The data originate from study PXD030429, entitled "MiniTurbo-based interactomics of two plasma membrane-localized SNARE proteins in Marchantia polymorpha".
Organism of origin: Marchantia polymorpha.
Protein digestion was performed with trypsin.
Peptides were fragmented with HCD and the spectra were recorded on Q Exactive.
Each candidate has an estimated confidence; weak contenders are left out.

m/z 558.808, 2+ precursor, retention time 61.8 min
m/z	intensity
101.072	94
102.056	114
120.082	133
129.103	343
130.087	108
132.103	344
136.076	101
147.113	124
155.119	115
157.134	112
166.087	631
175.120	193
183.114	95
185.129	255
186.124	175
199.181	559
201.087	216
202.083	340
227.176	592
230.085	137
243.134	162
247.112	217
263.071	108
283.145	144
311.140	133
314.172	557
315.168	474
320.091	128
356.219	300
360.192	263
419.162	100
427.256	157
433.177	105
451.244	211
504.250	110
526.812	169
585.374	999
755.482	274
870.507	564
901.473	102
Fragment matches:
ion	m/z
y1+	175.120
b2-CH4SO+	183.114
b2+	247.112
int M(+15.99)DG	320.091
b4+	419.162
int M(+15.99)DGL	433.177
precursor-CH4SO++	526.812
y5+	585.374
y7+	755.482
y8+	870.507
Leading candidate: VM(+15.99)DGLPVTIR - very high, 99%
Modifications: oxidation on M2
Theoretical neutral mass: 1115.6009 Da
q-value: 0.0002